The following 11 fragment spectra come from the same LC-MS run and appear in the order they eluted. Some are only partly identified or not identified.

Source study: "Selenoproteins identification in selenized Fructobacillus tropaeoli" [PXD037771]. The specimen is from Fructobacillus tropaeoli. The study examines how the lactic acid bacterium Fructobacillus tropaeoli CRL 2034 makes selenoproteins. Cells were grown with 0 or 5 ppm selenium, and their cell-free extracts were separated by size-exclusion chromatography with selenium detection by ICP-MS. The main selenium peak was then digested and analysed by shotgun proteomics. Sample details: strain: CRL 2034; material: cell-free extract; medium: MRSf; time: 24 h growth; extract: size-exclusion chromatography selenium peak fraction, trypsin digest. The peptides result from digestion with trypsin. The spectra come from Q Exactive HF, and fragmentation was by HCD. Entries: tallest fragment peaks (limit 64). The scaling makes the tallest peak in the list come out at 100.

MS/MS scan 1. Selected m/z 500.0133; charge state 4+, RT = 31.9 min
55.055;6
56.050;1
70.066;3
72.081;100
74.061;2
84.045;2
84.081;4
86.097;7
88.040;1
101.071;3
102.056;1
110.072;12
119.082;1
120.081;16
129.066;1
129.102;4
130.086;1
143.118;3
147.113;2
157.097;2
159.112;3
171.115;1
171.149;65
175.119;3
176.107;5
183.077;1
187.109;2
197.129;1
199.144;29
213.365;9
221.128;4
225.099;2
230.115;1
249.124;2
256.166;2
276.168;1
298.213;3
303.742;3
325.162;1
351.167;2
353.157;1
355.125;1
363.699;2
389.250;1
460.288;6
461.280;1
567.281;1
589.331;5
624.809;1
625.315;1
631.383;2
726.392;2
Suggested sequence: VVVVGASHGGHEAAHEALTR, probability 90%
Residues whose order the peaks leave open: V4-H8, G9-A14
Fragment matches:
V immonium	72.081
T immonium	74.061
E-H2O immonium	84.045
L/I immonium	86.097
internal GA-CO	101.071
E immonium	102.056
H immonium	110.072
internal GA	129.066
internal VG-CO	129.102
internal VG	157.097
a2	171.149
y1	175.119
b2	199.144
internal SH	225.099
internal VVG	256.166
y2	276.168
b3	298.213
internal GASH	353.157
y6(2+)	363.699
y3	389.250
y4	460.288
y17(3+)	567.281
y5	589.331
y12(2+)	624.809
y12(2+) M+1	625.315
y6	726.392

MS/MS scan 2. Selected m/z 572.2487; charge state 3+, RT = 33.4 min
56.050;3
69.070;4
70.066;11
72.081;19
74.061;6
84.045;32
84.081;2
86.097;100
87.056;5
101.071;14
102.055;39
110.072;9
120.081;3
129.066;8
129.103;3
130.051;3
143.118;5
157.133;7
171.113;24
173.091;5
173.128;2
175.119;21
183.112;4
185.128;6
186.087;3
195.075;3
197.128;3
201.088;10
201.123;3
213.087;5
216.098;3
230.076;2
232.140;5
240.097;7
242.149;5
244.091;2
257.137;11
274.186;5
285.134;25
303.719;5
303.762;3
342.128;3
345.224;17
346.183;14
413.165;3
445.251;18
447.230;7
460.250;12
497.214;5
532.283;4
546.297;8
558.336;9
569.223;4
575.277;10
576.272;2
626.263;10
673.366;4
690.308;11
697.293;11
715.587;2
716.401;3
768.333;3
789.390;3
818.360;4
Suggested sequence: HFPDEAAEQDDDAVR, probability 99%
Residues whose order the peaks leave open: H1-F2, P3-D4
Fragment matches:
P immonium	70.066
V immonium	72.081
E-H2O immonium	84.045
Q immonium	101.071
E immonium	102.055
H immonium	110.072
F immonium	120.081
y1	175.119
a2	257.137
y2	274.186
b2	285.134
internal PDE	342.128
y3	345.224
internal PDEA	413.165
y4	460.250
b4	497.214
y5	575.277
b5	626.263
y6	690.308
b6	697.293
b7	768.333
y7	818.360

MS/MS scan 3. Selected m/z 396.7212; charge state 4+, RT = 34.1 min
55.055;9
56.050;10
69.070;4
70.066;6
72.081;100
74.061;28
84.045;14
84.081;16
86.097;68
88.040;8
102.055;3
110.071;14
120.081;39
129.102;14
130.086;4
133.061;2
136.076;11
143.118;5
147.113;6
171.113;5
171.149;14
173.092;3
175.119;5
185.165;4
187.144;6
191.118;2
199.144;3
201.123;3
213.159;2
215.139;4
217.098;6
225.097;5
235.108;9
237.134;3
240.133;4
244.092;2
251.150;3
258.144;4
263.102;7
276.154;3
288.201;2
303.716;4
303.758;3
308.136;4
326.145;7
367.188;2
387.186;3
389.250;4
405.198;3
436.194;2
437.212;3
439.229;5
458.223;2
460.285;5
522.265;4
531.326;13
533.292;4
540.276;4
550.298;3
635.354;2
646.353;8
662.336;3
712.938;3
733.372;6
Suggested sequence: TSHITIVVAEKEEK, probability 99%
Residues whose order the peaks leave open: T1-H3, I6-V8
Fragment matches:
V immonium	72.081
y1(2+)	74.061
E-H2O immonium	84.045
K-NH3 immonium	84.081
L/I immonium	86.097
E immonium	102.055
H immonium	110.071
y1-H2O	129.102
y1-NH3	130.086
internal VA-CO	143.118
y1	147.113
internal VA	171.113
internal VV-CO	171.149
internal IV-CO	185.165
internal IT-CO	187.144
internal VV	199.144
internal IV	213.159
internal IT	215.139
internal SH	225.097
internal HI	251.150
y2-H2O	258.144
y2	276.154
b3-H2O	308.136
b3	326.145
y6(2+)	367.188
y3-H2O	387.186
y3	405.198
b4	439.229
internal AEKE	458.223
b5-H2O	522.265
y4	533.292
b5	540.276
b6-H2O	635.354
b12-NH3(2+)	646.353
y5	662.336
y6	733.372

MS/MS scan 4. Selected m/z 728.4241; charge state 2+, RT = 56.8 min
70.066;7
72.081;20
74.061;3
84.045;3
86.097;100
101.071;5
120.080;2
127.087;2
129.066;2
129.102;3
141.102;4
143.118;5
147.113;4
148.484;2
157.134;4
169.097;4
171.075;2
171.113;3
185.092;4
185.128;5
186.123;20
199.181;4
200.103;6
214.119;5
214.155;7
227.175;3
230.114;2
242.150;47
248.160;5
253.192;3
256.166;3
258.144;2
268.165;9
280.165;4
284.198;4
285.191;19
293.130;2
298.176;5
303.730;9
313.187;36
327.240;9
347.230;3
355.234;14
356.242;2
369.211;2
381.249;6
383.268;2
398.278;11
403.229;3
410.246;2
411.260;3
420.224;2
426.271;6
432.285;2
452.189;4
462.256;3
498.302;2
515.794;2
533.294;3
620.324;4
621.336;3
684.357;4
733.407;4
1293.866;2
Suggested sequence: AGIIAPSILSADVTK, probability 99%
Residues whose order the peaks leave open: A1-G2, P6-I8
Fragment matches:
P immonium	70.066
V immonium	72.081
T immonium	74.061
L/I immonium	86.097
a2	101.071
b2	129.066
y1-H2O	129.102
internal AP-CO	141.102
internal GI-CO	143.118
y1	147.113
internal IA-CO	157.134
internal AP	169.097
internal GI	171.113
internal PS	185.092
internal IA	185.128
internal II-CO	199.181
a3	214.155
internal II	227.175
b3	242.150
y2	248.160
internal PSI-H2O	280.165
internal GII	284.198
internal PSI	298.176
a4	327.240
y3	347.230
b4	355.234
internal IAPS	369.211
a5	398.278
internal PSIL	411.260
b5	426.271
y4	462.256
y10(2+)	515.794
y5	533.294
y6	620.324
y7	733.407

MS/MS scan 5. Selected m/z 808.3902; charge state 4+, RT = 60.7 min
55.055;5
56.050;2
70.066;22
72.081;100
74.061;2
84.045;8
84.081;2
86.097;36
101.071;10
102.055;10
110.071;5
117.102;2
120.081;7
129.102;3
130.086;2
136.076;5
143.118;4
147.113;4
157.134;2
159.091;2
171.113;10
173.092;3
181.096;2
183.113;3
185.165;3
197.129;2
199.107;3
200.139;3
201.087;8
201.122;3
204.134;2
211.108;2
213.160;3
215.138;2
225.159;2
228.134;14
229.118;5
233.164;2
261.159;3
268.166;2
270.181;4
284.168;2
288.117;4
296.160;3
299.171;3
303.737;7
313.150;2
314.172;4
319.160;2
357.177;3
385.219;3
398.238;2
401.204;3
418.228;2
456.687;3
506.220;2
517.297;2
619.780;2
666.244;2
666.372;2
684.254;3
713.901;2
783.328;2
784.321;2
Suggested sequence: HEGDTGSVEVQVAVLTADINELNGHMETHK, probability 90%
Residues whose order the peaks leave open: H1-S7, Q11-V12, A13-E27
Fragment matches:
V immonium	72.081
y1(2+)	74.061
E-H2O immonium	84.045
K-NH3 immonium	84.081
L/I immonium	86.097
Q immonium	101.071
E immonium	102.055
H immonium	110.071
y1-H2O	129.102
y1-NH3	130.086
internal VA-CO	143.118
y1	147.113
internal VA	171.113
internal TA	173.092
internal VL-CO	185.165
internal LT-H2O	197.129
internal VQ-CO	200.139
internal VE-CO	201.122
internal VE-H2O	211.108
internal VL	213.160
internal LT	215.138
internal VQ	228.134
internal VE	229.118
internal VAV	270.181
y2	284.168
internal TAD	288.117
internal QVA	299.171
internal EVQ	357.177
y3	385.219
internal VQVA	398.238
internal LTAD	401.204
b9(2+)	456.687
b10(2+)	506.220
b12(2+)	619.780
b7-H2O	666.244
b7	684.254
b8	783.328

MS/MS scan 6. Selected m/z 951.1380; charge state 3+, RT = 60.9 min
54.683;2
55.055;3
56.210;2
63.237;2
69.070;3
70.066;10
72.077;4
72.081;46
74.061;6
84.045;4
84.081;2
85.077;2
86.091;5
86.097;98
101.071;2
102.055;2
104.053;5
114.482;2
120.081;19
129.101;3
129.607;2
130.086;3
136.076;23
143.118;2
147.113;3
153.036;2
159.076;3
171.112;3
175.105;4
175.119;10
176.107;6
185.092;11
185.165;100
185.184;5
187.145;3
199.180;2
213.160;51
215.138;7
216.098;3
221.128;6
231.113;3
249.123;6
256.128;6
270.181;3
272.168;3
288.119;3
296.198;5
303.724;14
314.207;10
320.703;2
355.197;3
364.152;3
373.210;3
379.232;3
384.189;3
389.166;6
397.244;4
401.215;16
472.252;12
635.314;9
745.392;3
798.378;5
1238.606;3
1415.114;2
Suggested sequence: VITTADISRPGLEMTGYFTYYAPER, probability 90%
Residues whose order the peaks leave open: V1-I2, T4-T19, P23-E24
Fragment matches:
P immonium	70.066
V immonium	72.081
T immonium	74.061
E-H2O immonium	84.045
L/I immonium	86.097
E immonium	102.055
M immonium	104.053
F immonium	120.081
Y immonium	136.076
internal GL-CO	143.118
internal TG	159.076
internal GL	171.112
y1	175.119
a2	185.165
internal IT-CO	187.145
b2	213.160
internal IT	215.138
internal FT-CO	221.128
internal FT-H2O	231.113
internal FT	249.123
internal TAD	288.119
b3-H2O	296.198
b3	314.207
y3-NH3	384.189
internal TTAD	389.166
b4-H2O	397.244
y3	401.215
y4	472.252
y5	635.314
y6	798.378

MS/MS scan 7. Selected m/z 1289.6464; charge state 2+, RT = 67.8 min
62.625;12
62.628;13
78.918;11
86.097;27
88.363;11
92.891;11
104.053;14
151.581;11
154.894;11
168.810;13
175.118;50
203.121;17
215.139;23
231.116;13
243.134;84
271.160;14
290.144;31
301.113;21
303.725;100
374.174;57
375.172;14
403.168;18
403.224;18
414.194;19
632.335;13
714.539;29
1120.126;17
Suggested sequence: LEMVGDQLVLATQDFASQTQIDR, probability 90%
Residues whose order the peaks leave open: L1-E2, V4-Q18, T19-Q20
Fragment matches:
L/I immonium	86.097
M immonium	104.053
y1	175.118
internal MV-CO	203.121
a2	215.139
internal MV	231.116
b2	243.134
y2	290.144
internal GDQ	301.113
b3	374.174
y3	403.224
internal GDQL	414.194
y5	632.335

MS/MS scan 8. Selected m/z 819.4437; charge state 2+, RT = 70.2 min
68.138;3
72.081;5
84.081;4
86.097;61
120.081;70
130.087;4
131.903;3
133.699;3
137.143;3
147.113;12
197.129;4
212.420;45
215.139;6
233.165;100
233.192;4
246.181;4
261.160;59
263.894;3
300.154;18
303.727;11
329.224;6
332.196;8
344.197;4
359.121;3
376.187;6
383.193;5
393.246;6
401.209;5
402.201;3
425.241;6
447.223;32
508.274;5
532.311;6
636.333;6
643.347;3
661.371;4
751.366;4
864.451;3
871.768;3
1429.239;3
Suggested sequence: FLADITLLDQDFVK, probability 99%
Residues whose order the peaks leave open: F1-L2, I5-L7
Fragment matches:
V immonium	72.081
K-NH3 immonium	84.081
L/I immonium	86.097
F immonium	120.081
y1-NH3	130.087
y1	147.113
internal IT-H2O	197.129
internal IT	215.139
a2	233.165
y2	246.181
b2	261.160
internal LAD	300.154
b3	332.196
internal DQD	359.121
y3	393.246
b4	447.223
y4	508.274
y5	636.333
b6-H2O	643.347
y6	751.366
y7	864.451

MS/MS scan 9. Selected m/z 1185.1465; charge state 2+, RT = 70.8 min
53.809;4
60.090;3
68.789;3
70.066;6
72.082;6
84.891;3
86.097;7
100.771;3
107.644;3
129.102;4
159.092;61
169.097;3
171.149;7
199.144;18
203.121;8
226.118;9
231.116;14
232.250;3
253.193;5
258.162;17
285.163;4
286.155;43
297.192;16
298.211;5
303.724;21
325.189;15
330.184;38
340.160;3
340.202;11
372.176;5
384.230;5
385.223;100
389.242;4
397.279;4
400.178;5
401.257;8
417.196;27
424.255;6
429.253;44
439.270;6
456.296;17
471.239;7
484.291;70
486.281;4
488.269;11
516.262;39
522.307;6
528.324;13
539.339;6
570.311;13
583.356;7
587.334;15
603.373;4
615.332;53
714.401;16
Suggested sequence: VVWVMVPAGVPTNSTIDTLIEK, probability 90%
Residues whose order the peaks leave open: P7-D17, T18-L19, I20-K22
Fragment matches:
P immonium	70.066
V immonium	72.082
L/I immonium	86.097
y1-H2O	129.102
W immonium	159.092
internal PA	169.097
a2	171.149
b2	199.144
internal VM-CO	203.121
internal PAG	226.118
internal VM	231.116
internal VW-CO	258.162
internal VW	286.155
internal VPAG	325.189
internal VMV	330.184
b3	385.223
y3	389.242
internal WVM	417.196
a4	456.296
b4	484.291
internal VWVM	516.262
a5	587.334
y5	603.373
b5	615.332
b6	714.401

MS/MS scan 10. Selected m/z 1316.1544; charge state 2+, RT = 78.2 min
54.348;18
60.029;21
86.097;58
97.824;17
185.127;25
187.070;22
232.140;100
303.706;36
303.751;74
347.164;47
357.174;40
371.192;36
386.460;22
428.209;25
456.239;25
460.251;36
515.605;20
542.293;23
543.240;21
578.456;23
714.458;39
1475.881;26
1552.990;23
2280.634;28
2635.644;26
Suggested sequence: ALADAGLDVIGIEDVTNFPEMLDGR, probability 60%
Fragment matches:
L/I immonium	86.097
b2	185.127
y2	232.140
y3	347.164
internal DAGL	357.174
b4	371.192
y4	460.251

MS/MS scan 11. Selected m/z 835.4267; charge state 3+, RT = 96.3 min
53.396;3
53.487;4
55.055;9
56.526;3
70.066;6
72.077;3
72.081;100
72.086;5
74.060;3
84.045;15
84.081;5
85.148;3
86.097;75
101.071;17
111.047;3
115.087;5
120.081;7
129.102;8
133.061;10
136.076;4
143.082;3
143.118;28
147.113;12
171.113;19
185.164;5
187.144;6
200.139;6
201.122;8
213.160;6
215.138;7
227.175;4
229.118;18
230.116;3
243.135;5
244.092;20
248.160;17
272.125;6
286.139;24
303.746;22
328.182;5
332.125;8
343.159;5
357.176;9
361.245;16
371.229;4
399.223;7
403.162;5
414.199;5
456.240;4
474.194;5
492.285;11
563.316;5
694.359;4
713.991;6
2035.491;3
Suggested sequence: GIDLDQTLEVLDQVAAEMAMLTK, probability 90%
Residues whose order the peaks leave open: G1-I2, D5-E17
Fragment matches:
V immonium	72.081
y1(2+)	74.060
E-H2O immonium	84.045
K-NH3 immonium	84.081
L/I immonium	86.097
Q immonium	101.071
internal AA-CO	115.087
y1-H2O	129.102
internal AA	143.082
a2	143.118
y1	147.113
b2	171.113
internal VL-CO	185.164
internal TL-CO	187.144
internal ID-CO	201.122
internal VL	213.160
internal TL	215.138
internal ID	229.118
internal LE	243.135
internal DQ	244.092
y2	248.160
internal AAE	272.125
b3	286.139
internal AEM	332.125
internal DQV	343.159
internal LDQ	357.176
y3	361.245
a4	371.229
b4	399.223
internal AAEM	403.162
internal DQVA	414.199
y4	492.285
y5	563.316
y6	694.359